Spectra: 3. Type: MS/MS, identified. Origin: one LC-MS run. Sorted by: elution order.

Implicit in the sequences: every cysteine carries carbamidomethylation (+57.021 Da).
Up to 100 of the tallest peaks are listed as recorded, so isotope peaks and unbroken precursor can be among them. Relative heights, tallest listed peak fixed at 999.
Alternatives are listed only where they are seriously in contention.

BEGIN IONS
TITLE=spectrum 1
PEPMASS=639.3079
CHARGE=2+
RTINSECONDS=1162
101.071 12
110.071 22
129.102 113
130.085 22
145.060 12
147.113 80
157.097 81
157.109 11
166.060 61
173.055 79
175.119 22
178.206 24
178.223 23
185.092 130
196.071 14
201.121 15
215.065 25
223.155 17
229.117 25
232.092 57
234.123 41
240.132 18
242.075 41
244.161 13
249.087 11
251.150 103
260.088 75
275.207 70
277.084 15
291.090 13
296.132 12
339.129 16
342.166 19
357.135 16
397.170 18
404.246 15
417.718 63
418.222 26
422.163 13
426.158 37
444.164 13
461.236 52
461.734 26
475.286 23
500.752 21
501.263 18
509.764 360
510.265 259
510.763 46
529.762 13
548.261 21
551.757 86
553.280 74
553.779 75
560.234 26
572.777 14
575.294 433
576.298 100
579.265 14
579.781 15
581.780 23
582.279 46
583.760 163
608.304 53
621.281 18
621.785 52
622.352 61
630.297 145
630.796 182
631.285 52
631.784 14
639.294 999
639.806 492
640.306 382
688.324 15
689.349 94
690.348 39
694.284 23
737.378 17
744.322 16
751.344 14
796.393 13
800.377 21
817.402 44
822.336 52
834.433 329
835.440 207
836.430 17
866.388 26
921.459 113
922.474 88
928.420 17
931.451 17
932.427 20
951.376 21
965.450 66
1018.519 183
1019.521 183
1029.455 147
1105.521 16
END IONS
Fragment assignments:
| m/z | ion |
|---|---|
| 639.294 | parent²⁺ |
| 639.806 | parent²⁺ isotope |
| 640.306 | parent²⁺ 2nd isotope |
| 509.764 | y9²⁺ |
| 834.433 | y7 |
| 510.265 | y9²⁺ isotope |
| 835.440 | y7 isotope |
| 1019.521 | y9 isotope |
| 1018.519 | y9 |
| 630.796 | parent-NH3²⁺ |
| 630.297 | parent-H2O²⁺ |
| 185.092 | int SP |
| 921.459 | y8 |
| 129.102 | y1-H2O |
| 922.474 | y8 isotope |
| 157.097 | int SP-CO |
| 147.113 | y1 |
| 173.055 | b2 |
| 553.779 | y10²⁺ isotope |
| 260.088 | b3 |
| 553.280 | y10²⁺ |
| 275.207 | y2 |
| 417.718 | y7²⁺ |
| 622.352 | y5 |
| 232.092 | a3 |
| 461.236 | y8²⁺ |
| 510.763 | y9²⁺ 2nd isotope |
| 817.402 | y7-NH3 |
| 242.075 | b3-H2O |
| 426.158 | b5-H2O |
| 418.222 | y7²⁺ isotope |
| 461.734 | y8²⁺ isotope |
| 560.234 | int PDFAE |
| 475.286 | y4 |
| 581.780 | y11²⁺ |
| 130.085 | y1-NH3 |
| 500.752 | y9-H2O²⁺ |
| 397.170 | int PSPD |
| 737.378 | y6 |
| 836.430 | y7 2nd isotope |
| 357.135 | b4 |
| 1105.521 | y10 |
| 339.129 | b4-H2O |
| 404.246 | y3 |
| 688.324 | int PDFAEK |
| 572.777 | y11-H2O²⁺ |
| 444.164 | b5 |
| 145.060 | a2 |
Possible sequences:
- N(+0.98)GSPSPDFAEKK (90%)

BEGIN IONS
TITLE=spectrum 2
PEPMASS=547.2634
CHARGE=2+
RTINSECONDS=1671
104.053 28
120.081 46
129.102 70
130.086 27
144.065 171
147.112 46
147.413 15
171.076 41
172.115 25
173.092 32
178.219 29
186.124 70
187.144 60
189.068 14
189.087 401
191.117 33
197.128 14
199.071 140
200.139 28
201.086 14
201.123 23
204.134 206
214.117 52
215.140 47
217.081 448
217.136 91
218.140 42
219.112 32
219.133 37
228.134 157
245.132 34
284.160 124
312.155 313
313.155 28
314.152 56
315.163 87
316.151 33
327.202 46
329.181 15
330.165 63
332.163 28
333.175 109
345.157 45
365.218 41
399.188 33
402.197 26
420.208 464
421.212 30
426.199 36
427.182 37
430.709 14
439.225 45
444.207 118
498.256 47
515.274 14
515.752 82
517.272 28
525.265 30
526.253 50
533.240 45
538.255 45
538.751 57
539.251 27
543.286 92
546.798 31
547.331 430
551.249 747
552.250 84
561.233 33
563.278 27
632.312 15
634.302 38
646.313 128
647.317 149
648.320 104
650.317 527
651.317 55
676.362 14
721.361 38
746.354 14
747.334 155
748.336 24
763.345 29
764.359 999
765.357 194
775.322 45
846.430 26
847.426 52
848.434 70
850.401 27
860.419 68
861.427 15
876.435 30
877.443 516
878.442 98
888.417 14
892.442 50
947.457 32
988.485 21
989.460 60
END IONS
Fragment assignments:
| m/z | ion |
|---|---|
| 764.359 | y7 |
| 551.249 | y5 |
| 650.317 | y6 |
| 877.443 | y8 |
| 420.208 | y4 |
| 217.081 | b2 |
| 189.087 | a2 |
| 312.155 | b3-H2O |
| 204.134 | y2 |
| 765.357 | y7 isotope |
| 228.134 | int LN |
| 747.334 | y7-NH3 |
| 199.071 | b2-H2O |
| 444.207 | b4 |
| 333.175 | y3 |
| 878.442 | y8 isotope |
| 315.163 | y3-H2O |
| 552.250 | y5 isotope |
| 186.124 | y2-H2O |
| 129.102 | y1-H2O |
| 860.419 | y8-NH3 |
| 330.165 | b3 |
| 187.144 | int TL-CO |
| 538.751 | parent-NH3²⁺ |
| 651.317 | y6 isotope |
| 214.117 | int NV |
| 526.253 | b5-NH3 |
| 215.140 | int TL |
| 147.112 | y1 |
| 327.202 | int LNV |
| 345.157 | int NVM |
| 533.240 | y5-H2O |
| 439.225 | y8²⁺ |
| 538.255 | parent-H2O²⁺ |
| 427.182 | b4-NH3 |
| 426.199 | b4-H2O |
| 316.151 | y3-NH3 |
| 421.212 | y4 isotope |
| 525.265 | b5-H2O |
| 313.155 | b3-H2O isotope |
| 200.139 | int LN-CO |
| 104.053 | imm M |
| 130.086 | y1-NH3 |
| 539.251 | parent-NH3²⁺ isotope |
| 402.197 | y4-H2O |
| 748.336 | y7-NH3 isotope |
| 329.181 | int TLN |
| 861.427 | y8-NH3 isotope |
| 632.312 | y6-H2O |
| 746.354 | y7-H2O |
| 197.128 | int TL-H2O |
| 430.709 | y8-NH3²⁺ |
Possible sequences:
- DTLNVMSEGK (99%)

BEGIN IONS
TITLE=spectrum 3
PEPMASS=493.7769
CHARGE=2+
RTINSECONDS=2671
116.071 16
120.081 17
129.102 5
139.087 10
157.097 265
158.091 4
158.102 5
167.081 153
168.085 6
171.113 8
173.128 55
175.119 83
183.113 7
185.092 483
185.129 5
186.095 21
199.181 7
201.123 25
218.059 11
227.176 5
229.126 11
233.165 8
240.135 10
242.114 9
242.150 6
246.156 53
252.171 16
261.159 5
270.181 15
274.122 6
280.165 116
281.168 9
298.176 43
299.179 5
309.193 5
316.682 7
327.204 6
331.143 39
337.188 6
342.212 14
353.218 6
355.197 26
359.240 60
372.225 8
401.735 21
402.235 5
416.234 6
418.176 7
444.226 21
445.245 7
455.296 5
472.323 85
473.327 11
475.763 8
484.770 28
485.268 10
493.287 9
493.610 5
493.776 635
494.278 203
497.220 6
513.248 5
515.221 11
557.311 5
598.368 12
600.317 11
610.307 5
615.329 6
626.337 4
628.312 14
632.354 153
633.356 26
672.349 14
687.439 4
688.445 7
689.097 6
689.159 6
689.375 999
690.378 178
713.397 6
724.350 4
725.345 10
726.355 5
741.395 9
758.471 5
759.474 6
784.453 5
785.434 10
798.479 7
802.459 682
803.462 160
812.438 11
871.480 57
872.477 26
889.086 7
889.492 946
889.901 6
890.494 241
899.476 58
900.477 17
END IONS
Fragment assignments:
| m/z | ion |
|---|---|
| 689.375 | y6 |
| 889.492 | y8 |
| 802.459 | y7 |
| 493.776 | parent²⁺ |
| 185.092 | b2 |
| 157.097 | a2 |
| 890.494 | y8 isotope |
| 494.278 | parent²⁺ isotope |
| 690.378 | y6 isotope |
| 803.462 | y7 isotope |
| 632.354 | y5 |
| 167.081 | b2-H2O |
| 280.165 | b3-H2O |
| 472.323 | y4 |
| 175.119 | y1 |
| 359.240 | y3 |
| 871.480 | y8-H2O |
| 173.128 | int SI-CO |
| 246.156 | y2 |
| 298.176 | b3 |
| 331.143 | int IGC |
| 484.770 | parent-H2O²⁺ |
| 633.356 | y5 isotope |
| 872.477 | y8-H2O isotope |
| 355.197 | b4 |
| 201.123 | int SI |
| 444.226 | int IGCL |
| 186.095 | b2 isotope |
| 401.735 | y7²⁺ |
| 270.181 | a3 |
| 672.349 | y6-NH3 |
| 628.312 | b6 |
| 342.212 | y3-NH3 |
| 473.327 | y4 isotope |
| 600.317 | a6 |
| 218.059 | int GC |
| 229.126 | y2-NH3 |
| 812.438 | b8 |
| 485.268 | parent-H2O²⁺ isotope |
| 785.434 | y7-NH3 |
| 741.395 | b7 |
| 281.168 | b3-H2O isotope |
| 171.113 | int IG |
| 445.245 | y8²⁺ |
| 199.181 | int LL-CO |
| 183.113 | int SI-H2O |
| 316.682 | y5²⁺ |
| 418.176 | int SIGC |
| 274.122 | int CL |
| 497.220 | b5-H2O |
| 337.188 | b4-H2O |
| 713.397 | a7 |
| 327.204 | a4 |
| 615.329 | y5-NH3 |
| 168.085 | b2-H2O isotope |
| 227.176 | int LL |
| 610.307 | b6-H2O |
| 455.296 | y4-NH3 |
| 158.102 | a2 isotope |
| 402.235 | y7²⁺ isotope |
| 299.179 | b3 isotope |
| 185.129 | int LA |
| 158.091 | y1-NH3 |
Possible sequences:
- PSIGCLLAR (99%)

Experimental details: Conditions of this sample: run type: standard; material: synthetic tryptic peptide pool. Instrument and fragmentation method: Orbitrap Fusion ETD, HCD. Source: synthetic peptides.